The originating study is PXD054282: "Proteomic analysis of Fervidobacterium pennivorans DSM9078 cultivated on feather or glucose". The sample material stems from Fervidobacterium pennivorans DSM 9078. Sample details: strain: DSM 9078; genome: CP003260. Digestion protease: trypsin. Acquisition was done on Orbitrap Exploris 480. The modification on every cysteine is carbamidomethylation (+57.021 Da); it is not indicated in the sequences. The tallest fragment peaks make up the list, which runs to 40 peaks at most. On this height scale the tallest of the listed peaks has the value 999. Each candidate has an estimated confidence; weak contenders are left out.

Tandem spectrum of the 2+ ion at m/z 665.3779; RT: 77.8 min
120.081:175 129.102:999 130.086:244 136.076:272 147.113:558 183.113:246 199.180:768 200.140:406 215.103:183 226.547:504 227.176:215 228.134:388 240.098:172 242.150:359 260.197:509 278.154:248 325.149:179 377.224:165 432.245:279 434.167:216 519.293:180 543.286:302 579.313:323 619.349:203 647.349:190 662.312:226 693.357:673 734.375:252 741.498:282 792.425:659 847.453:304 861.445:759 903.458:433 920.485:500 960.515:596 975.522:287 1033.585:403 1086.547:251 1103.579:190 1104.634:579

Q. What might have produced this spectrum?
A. LLQQLDLEVMK, very strong

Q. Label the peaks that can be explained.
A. [(147.113, "y(1)+ +K"), (278.154, "y(2)+ +M"), (377.224, "y(3)+ +V"), (619.349, "y(5)+ +LE"), (734.375, "y(6)+ +D"), (847.453, "y(7)+ +L"), (975.522, "y(8)+ +Q"), (1103.579, "y(9)+ +Q"), (227.176, "b(2)+ +LL"), (129.102, "y(1)-H2O+"), (130.086, "y(1)-NH3+"), (1086.547, "y(9)-NH3+"), (543.286, "y(9)-H2O++"), (199.180, "a(2)+")]
Further peaks fit a co-eluting peptide: AKYGVQVDVIQVNFGDIK (3+, m/z 665.03): b(2)+ 200.140, y(2)+ 260.197, y(4)+ 432.245, b(5)+ 519.293, y(5)+ 579.313, b(6)+ 647.349, y(6)+ 693.357, y(7)+ 792.425, b(8)+ 861.445, y(8)+ 920.485, b(9)+ 960.515